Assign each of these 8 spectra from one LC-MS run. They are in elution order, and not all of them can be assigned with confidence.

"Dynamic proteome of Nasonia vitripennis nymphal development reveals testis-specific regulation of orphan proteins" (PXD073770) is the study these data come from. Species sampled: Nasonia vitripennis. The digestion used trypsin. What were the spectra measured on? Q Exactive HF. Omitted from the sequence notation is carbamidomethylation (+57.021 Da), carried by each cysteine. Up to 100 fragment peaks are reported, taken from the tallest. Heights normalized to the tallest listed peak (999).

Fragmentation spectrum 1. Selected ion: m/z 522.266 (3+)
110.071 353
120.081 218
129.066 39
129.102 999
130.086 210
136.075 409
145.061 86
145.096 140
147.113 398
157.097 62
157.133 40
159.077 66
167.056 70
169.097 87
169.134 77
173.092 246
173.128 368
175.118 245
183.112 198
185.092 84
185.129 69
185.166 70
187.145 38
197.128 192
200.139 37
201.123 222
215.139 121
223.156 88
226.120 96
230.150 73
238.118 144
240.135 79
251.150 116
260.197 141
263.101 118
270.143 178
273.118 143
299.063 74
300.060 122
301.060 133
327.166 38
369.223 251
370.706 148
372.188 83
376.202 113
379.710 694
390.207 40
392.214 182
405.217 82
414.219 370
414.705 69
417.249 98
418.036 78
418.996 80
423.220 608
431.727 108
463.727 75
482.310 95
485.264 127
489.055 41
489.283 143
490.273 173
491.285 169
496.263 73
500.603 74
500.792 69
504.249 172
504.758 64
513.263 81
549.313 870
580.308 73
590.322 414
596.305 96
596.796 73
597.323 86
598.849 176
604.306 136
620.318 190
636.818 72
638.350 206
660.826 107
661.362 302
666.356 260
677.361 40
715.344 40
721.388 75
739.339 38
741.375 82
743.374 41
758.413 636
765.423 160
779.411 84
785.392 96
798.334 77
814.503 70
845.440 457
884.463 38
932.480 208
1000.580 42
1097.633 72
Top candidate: VKHEDVAM[Oxidation]FVGSTK via the M+1 peak
Match confidence: 70%
Not ruled out: none
Identified fragments: 129.10 -> y1-H2O+, 147.11 -> y1+, 110.07 -> immonium H, 120.08 -> immonium F, 130.09 -> y1-NH3+, 638.35 -> y6+, 392.21 -> y4+, 491.29 -> y5+, 785.39 -> y7+, 779.41 -> b7+, 463.73 -> b8++, 721.39 -> y7-CH4SO+, 500.60 -> p-CH4SO+++, 230.15 -> y2-H2O+, 390.21 -> b7++

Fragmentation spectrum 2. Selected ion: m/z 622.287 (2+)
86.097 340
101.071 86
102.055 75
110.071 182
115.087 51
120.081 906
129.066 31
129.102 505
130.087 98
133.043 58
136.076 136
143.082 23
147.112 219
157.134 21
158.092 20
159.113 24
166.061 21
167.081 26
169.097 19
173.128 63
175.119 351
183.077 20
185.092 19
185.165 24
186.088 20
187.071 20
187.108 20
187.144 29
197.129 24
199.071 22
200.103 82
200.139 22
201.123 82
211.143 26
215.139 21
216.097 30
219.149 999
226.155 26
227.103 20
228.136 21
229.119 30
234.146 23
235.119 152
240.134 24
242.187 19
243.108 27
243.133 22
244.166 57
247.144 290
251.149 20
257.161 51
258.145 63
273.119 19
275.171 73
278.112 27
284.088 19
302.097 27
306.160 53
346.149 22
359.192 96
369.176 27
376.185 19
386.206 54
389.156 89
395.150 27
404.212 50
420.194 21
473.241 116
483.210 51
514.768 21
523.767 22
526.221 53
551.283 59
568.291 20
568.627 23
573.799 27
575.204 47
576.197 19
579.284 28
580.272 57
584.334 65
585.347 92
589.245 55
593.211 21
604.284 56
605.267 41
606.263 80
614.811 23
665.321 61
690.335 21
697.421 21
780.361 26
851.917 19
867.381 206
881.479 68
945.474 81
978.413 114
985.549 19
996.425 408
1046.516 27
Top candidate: FVESDNFEQK via the M+1 peak
Match confidence: 99%
Not ruled out: none
Formula: C55H79N13O20
Calculated monoisotopic mass: 1241.5564 Da
Explained intensity: 54%
Order taken from the database: F1-V2, S4-D5
Identified fragments: 219.15 -> a2+, 120.08 -> immonium F, 129.10 -> y1-H2O+, 996.43 -> y8+, 247.14 -> b2+, 147.11 -> y1+, 867.38 -> y7+, 978.41 -> y8-H2O+, 130.09 -> y1-NH3+, 101.07 -> immonium Q, 201.12 -> VE-CO internal, 102.06 -> immonium E, 275.17 -> y2+, 258.15 -> y2-NH3+, 665.32 -> y5+, 551.28 -> y4+, 386.21 -> y3-H2O+, 257.16 -> y2-H2O+, 404.21 -> y3+, 229.12 -> VE internal, 376.19 -> b3+

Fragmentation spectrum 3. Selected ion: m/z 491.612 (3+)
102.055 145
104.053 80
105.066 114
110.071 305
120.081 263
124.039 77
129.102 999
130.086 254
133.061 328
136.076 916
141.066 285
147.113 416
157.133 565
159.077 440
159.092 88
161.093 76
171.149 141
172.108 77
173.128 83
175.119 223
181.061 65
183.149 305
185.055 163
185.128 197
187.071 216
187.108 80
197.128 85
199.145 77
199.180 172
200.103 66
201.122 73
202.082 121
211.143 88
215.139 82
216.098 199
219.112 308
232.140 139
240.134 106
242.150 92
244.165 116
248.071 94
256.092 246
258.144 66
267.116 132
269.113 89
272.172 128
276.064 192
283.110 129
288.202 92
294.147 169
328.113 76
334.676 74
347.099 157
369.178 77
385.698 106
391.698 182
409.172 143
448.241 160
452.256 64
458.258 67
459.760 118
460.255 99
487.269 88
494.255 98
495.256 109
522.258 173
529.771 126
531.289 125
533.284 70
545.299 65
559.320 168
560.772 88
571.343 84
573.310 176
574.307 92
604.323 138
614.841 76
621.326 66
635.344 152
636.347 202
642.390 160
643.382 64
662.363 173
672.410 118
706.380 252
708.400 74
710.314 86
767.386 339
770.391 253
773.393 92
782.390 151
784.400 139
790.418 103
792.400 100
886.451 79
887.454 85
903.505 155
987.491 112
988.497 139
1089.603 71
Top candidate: ALQASVLQAW[Oxidation]GGKK
Match confidence: 40%
Not ruled out: none
Identified fragments: 129.10 -> y1-H2O+, 157.13 -> a2+, 147.11 -> y1+, 130.09 -> y1-NH3+, 185.13 -> b2+, 662.36 -> y6+, 903.51 -> y8+, 790.42 -> y7+, 773.39 -> y7-NH3+, 159.09 -> immonium W, 1089.60 -> y10+, 452.26 -> y8++

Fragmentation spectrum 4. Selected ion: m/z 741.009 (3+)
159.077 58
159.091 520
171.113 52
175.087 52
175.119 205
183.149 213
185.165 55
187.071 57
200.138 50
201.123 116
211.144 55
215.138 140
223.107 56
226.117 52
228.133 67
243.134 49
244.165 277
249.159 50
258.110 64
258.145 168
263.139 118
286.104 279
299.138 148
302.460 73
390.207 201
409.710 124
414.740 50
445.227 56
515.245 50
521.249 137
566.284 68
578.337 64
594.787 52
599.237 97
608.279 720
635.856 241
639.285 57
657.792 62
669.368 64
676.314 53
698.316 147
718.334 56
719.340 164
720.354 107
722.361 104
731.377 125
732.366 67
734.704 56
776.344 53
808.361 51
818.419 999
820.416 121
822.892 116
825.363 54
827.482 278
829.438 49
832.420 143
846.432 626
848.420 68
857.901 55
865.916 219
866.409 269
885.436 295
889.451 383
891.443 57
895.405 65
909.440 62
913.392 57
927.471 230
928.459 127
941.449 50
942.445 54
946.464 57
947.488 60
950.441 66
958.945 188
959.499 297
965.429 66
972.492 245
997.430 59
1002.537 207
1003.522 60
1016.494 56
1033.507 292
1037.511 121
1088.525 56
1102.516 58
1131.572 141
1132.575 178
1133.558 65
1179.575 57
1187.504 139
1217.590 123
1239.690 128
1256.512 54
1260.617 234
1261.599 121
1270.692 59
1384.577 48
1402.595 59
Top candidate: DSTWSTSDHAVSQPISMGTGR via the M+1 peak
Match confidence: 99%
Not ruled out: none
Formula: C91H142N28O35S
Calculated monoisotopic mass: 2218.9913 Da
Explained intensity: 37%
Order taken from the database: D1-T3, S5-A10, P14-I15, G18-G20
Identified fragments: 818.42 -> y8+, 608.28 -> y6+, 159.09 -> immonium W, 1033.51 -> y10+, 286.10 -> b3-H2O+, 865.92 -> y17++, 175.12 -> y1+, 390.21 -> y4+, 958.95 -> y18++, 1132.58 -> y11+, 258.15 -> AVS internal, 719.34 -> y14-H2O++, 1187.50 -> b11+, 521.25 -> y5+, 928.46 -> y9-H2O+, 409.71 -> y8++, 950.44 -> y18-NH3++, 1402.60 -> b13+, 946.46 -> y9+, 1016.49 -> y10-NH3+, 1256.51 -> b12-H2O+, 1384.58 -> b13-H2O+

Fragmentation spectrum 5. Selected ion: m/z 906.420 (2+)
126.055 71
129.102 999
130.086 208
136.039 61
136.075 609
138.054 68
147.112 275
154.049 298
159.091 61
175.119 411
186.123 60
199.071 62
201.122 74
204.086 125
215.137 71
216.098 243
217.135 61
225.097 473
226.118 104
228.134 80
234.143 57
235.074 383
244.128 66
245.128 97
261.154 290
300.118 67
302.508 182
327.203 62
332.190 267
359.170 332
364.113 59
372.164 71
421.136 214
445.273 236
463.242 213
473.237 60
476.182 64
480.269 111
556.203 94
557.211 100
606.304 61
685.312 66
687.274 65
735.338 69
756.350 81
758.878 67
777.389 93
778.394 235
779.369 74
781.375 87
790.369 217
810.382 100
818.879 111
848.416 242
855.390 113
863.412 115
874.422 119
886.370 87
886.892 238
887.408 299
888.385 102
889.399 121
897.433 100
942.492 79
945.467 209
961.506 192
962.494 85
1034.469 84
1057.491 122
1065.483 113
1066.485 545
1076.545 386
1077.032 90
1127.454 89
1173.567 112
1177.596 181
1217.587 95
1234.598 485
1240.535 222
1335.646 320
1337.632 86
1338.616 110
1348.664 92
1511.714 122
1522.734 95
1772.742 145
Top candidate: SSGPM[Oxidation]TGTDLANSMLANK via the M+1 peak
Match confidence: 98%
Not ruled out: none
Formula: C72H123N21O29S2
Calculated monoisotopic mass: 1809.8237 Da
Explained intensity: 34%
Order taken from the database: P4-M5, G7-T8, N12-M14
Identified fragments: 129.10 -> y1-H2O+, 1234.60 -> y12+, 1076.55 -> y10+, 1335.65 -> y13+, 261.15 -> y2+, 147.11 -> y1+, 332.19 -> y3+, 848.42 -> y8+, 445.27 -> y4+, 778.39 -> y7+ 13C, 790.37 -> y15++, 130.09 -> y1-NH3+, 961.51 -> y9+, 818.88 -> y16++, 1217.59 -> y12-NH3+, 777.39 -> y7+, 781.38 -> y15-H2O++, 244.13 -> y2-NH3+, 476.18 -> b5+

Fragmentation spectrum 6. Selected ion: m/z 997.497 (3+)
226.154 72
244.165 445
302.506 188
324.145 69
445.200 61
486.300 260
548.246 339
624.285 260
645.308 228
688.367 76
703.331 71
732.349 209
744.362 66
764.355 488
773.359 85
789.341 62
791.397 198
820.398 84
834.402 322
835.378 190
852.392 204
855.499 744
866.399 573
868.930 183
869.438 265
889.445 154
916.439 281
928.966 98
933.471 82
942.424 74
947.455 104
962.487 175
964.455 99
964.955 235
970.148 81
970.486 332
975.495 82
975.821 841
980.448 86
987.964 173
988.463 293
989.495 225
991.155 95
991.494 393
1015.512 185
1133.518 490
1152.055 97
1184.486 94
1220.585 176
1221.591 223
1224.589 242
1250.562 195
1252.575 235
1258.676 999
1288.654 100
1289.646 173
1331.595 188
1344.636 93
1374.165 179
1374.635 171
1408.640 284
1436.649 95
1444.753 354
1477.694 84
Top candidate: RFEDATVQADM[Oxidation]KHWPFNVISDGGKPK via the M+1 peak
Match confidence: 90%
Not ruled out: none
Formula: C133H201N37O40S
Calculated monoisotopic mass: 2988.4552 Da
Explained intensity: 49%
Organism: Nasonia vitripennis
Order taken from the database: R1-D4, A5-Q8, A9-D10, M11-K12, P15-F16, N17-I19, S20-D21, G22-K24, P25-K26
Identified fragments: 1258.68 -> y12+, 975.82 -> p-CH4SO+++, 866.40 -> b14++, 1133.52 -> b10+, 764.36 -> b13-H2O++, 244.17 -> y2+, 991.49 -> p-NH3+++, 1444.75 -> y13+, 548.25 -> b4+, 988.46 -> b16++, 1408.64 -> b12+, 486.30 -> y5+, 1252.58 -> b21++, 1221.59 -> y22++, 791.40 -> y14++, 947.46 -> b8+, 928.97 -> y16++, 991.16 -> p-H2O+++, 773.36 -> b13++, 688.37 -> y7+, 226.15 -> y2-H2O+, 324.15 -> HW internal

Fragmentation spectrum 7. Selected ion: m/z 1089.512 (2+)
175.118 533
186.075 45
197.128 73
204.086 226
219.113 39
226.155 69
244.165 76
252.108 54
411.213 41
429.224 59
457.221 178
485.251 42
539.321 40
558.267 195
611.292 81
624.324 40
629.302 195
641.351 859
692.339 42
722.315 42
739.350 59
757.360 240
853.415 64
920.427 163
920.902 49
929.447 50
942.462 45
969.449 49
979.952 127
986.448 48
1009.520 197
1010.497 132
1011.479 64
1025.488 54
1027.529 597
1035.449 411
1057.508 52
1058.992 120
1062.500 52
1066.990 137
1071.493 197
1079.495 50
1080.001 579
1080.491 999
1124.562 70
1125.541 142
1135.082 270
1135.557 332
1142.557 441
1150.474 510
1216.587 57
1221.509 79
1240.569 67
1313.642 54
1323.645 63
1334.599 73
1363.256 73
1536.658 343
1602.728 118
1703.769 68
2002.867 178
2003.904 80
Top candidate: AFTHTAQYDDAISDYFRR via the M+1 peak
Match confidence: 99%
Not ruled out: none
Formula: C97H137N27O31
Calculated monoisotopic mass: 2175.9974 Da
Explained intensity: 72%
Organism: Nasonia vitripennis
Order taken from the database: A1-F2, T3-H4, S13-D14, Y15-R17
Identified fragments: 1080.49 -> p-NH3++, 641.35 -> y4+, 1027.53 -> y8+, 1080.00 -> p-H2O++, 175.12 -> y1+, 1150.47 -> b10+, 1142.56 -> y9+, 1035.45 -> b9+, 1536.66 -> b14+, 757.36 -> b7+, 1009.52 -> y8-H2O+, 629.30 -> b6+, 558.27 -> b5+, 457.22 -> b4+, 920.43 -> b8+, 1125.54 -> y9-NH3+, 1010.50 -> y8-NH3+, 979.95 -> y16++, 1602.73 -> y13-NH3+, 611.29 -> b6-H2O+, 1221.51 -> b11+, 1334.60 -> b12+, 1703.77 -> y14-NH3+, 1240.57 -> y10-NH3+, 429.22 -> a4+, 739.35 -> b7-H2O+, 624.32 -> y4-NH3+, 219.11 -> b2+

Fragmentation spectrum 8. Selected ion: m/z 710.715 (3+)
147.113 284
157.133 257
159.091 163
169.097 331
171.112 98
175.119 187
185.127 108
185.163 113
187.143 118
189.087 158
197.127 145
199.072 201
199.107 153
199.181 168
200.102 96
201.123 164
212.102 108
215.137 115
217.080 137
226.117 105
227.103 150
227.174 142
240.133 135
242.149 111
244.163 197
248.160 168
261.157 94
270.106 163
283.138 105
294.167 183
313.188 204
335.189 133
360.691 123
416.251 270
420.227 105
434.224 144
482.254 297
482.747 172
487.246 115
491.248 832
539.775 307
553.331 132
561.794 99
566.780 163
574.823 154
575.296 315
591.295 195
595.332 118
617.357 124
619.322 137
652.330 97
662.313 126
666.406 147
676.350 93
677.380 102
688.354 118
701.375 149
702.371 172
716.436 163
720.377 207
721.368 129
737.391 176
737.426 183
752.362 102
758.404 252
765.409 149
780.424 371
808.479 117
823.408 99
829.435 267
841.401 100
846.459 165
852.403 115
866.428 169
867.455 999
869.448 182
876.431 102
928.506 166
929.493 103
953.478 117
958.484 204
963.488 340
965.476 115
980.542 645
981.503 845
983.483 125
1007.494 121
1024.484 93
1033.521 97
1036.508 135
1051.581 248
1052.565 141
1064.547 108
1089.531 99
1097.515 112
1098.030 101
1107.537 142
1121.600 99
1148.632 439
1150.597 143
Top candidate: HRPLDTFNPALSGQLFSTK via the M+1 peak
Match confidence: 99%
Not ruled out: none
Formula: C96H149N27O28
Calculated monoisotopic mass: 2128.1065 Da
Explained intensity: 51%
Order taken from the database: H1-R2, P3-D5, L11-S12, G13-L15
Identified fragments: 867.46 -> b7+, 981.50 -> b8+, 491.25 -> b8++, 980.54 -> y9+, 1148.63 -> y11+, 780.42 -> y7+, 963.49 -> b8-H2O+, 169.10 -> PA internal, 575.30 -> b10++, 539.78 -> b9++, 482.25 -> y4+, 147.11 -> y1+, 157.13 -> AL-CO internal, 1051.58 -> y10+, 720.38 -> b6+, 199.07 -> DT-H2O internal, 294.17 -> b2+, 702.37 -> b6-H2O+, 248.16 -> y2+, 201.12 -> LS internal, 566.78 -> b10-NH3++, 189.09 -> ST internal, 574.82 -> y11++, 434.22 -> b7++, 217.08 -> DT internal, 619.32 -> b5+, 335.19 -> y3+, 983.48 -> b18-NH3++, 360.69 -> b6++, 242.15 -> QL internal, 185.13 -> AL internal, 212.10 -> NP internal, 283.14 -> NPA internal, 261.16 -> LF internal